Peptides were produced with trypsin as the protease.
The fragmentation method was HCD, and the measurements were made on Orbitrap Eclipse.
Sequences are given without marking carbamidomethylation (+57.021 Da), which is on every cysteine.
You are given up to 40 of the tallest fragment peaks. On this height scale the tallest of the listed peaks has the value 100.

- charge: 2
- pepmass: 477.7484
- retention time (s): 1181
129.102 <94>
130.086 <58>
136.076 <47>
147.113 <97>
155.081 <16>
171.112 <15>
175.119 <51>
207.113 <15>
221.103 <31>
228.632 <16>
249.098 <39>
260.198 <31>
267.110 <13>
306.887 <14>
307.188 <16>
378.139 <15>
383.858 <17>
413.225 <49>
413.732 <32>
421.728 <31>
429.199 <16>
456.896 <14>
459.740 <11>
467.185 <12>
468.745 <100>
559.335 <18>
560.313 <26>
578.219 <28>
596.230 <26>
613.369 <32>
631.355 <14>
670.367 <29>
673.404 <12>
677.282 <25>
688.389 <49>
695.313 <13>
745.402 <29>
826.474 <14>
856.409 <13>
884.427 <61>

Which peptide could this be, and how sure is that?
{"(+42.01)-SHEAEVLK": "probable, 90%"}

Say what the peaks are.
- 147.113: y1 +K
- 260.198: y2 +L
- 559.335: y5 +AEV
- 688.389: y6 +E
- 413.225: y7++ +H
- 267.110: b2 +(+42.01)-SH
- 467.185: b4 +EA
- 596.230: b5 +E
- 695.313: b6 +V
- 129.102: y1-H2O
- 130.086: y1-NH3
- 670.367: y6-H2O
- 249.098: b2-H2O
- 378.139: b3-H2O
- 578.219: b5-H2O
- 677.282: b6-H2O
- 468.745: prec-H2O++
- 429.199: int EAEV

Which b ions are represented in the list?
b2, b4, b5 and b6.

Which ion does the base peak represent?
Peak m/z 468.745 -> prec-H2O++: the whole peptide after loss of water.